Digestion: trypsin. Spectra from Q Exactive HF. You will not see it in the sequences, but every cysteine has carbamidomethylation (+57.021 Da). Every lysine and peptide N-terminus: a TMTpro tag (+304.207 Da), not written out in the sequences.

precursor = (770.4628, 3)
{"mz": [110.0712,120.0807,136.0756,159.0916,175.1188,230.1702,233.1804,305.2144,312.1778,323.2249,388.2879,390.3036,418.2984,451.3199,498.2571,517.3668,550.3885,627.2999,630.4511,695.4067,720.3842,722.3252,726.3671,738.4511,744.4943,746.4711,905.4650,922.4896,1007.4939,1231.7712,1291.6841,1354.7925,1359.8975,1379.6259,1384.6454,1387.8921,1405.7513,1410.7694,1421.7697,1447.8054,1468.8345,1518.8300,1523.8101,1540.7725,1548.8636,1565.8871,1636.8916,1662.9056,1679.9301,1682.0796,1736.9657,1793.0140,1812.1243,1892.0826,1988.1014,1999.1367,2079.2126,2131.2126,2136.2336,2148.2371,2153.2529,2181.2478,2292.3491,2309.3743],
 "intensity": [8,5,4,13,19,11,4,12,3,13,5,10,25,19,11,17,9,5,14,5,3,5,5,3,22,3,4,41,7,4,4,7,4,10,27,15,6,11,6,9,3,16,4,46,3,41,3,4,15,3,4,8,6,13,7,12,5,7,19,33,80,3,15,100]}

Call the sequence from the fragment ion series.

The precursor appears at m/z 770.4628 with charge 3+; its neutral mass is 2308.367 Da.

y-ion ladder, read starting at the C-terminus, from H2O plus a proton (19.018):
y1 175.1188: +156.1010 = R
y2 312.1778: +137.0590 = H
y3 498.2571: +186.0793 = W
y4 627.2999: +129.0428 = E
y5 726.3671: +99.0672 = V
y7 922.4896: +196.1225 = tentatively P + V, order unknown
y8 1354.7925: +432.3029 = K(+304.21)
y9 1468.8345: +114.0420 = N
y10 1565.8871: +97.0526 = P
y11 1679.9301: +114.0430 = N
y12 1793.0140: +113.0839 = L/I
y13 1892.0826: +99.0686 = V
Final y -> MH+: 417.29 = L/I with the terminal +304.21

The b ions, taken from the N-terminus, build up from a proton (1.007):
b1 418.2984: +417.2911 = L/I with the terminal +304.21
b2 517.3668: +99.0684 = V
b3 630.4511: +113.0843 = L/I
b4 744.4943: +114.0432 = N
b ion 1387.8921: +643.3978 = an unresolved gap
b ion 1812.1243: +424.2322 = an unresolved gap
Between the last b ion and the whole peptide (MH+ - H2O): 479.24 = an unresolved gap

Together the steps give LVLNPNK{196.1225}VEWHR, with each open stretch written as its mass. Leu and Ile weigh the same, so both are written L.

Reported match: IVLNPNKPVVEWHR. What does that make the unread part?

196.1225 = PV (calculated 196.121)
The whole peptide comes to 2308.367 Da, against 2308.367 measured.

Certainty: 99%
Fragment ions: 110.0712 [imm. H] | 159.0916 [imm. W] | 175.1188 [y1] | 305.2144 [cleaved tag] | 312.1778 [y2] | 390.3036 [a1] | 418.2984 [b1] | 498.2571 [y3] | 517.3668 [b2] | 627.2999 [y4] | 630.4511 [b3] | 726.3671 [y5] | 744.4943 [b4] | 905.4650 [y7-NH3] | 922.4896 [y7] | 1354.7925 [y8] | 1359.8975 [a7] | 1387.8921 [b7] | 1468.8345 [y9] | 1548.8636 [y10-NH3] | 1565.8871 [y10] | 1662.9056 [y11-NH3] | 1679.9301 [y11] | 1793.0140 [y12] | 1812.1243 [b11] | 1892.0826 [y13] | 2309.3743 [precursor]